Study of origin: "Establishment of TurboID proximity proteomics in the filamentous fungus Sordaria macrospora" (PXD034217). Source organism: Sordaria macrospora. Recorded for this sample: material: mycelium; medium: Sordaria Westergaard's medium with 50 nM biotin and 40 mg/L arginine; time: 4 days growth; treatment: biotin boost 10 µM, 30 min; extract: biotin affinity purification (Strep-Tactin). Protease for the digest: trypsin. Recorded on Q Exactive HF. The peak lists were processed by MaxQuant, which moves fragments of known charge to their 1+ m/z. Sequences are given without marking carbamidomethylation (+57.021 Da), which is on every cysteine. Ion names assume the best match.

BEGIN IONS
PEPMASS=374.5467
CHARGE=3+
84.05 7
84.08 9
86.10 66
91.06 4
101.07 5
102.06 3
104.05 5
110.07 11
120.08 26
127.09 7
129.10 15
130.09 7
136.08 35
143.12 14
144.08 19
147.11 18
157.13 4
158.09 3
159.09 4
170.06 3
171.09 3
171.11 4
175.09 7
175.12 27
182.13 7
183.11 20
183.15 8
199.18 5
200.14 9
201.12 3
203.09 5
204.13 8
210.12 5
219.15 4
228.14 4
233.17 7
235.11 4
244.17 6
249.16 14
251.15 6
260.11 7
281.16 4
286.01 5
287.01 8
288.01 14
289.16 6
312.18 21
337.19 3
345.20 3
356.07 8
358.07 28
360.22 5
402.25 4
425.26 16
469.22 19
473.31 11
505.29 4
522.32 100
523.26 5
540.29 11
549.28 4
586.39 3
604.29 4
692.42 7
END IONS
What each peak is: y4 522.32 | immonium L/I 86.10 | y1 175.12 | y2 312.18 | b5-H2O 469.22 | y3 425.26 | int VA-CO 143.12 | immonium H 110.07 | a2 200.14 | int AM-CO 175.09 | immonium Q-NH3 84.05 | y6 692.42 | int AMG 260.11 | immonium M 104.05 | a1 101.07 | b2-H2O 210.12 | int AM 203.09 | b2 228.14 | y4-NH3 505.29 | b3-H2O 281.16 | int VA 171.11 | y1-NH3 158.09
Peptide: QVAMGIPLHR (firm, 99%)
Molecular formula: C49H84N16O12S | Monoisotopic mass: 1120.6175 Da | Precursor error: +0.7 ppm | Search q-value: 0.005 | From protein: Biotin carboxylase (SMACR_09567, A0A8S8ZG96) | Location: 397-406 | Order taken from the database: Q1-V2, A3-M4, G5-I6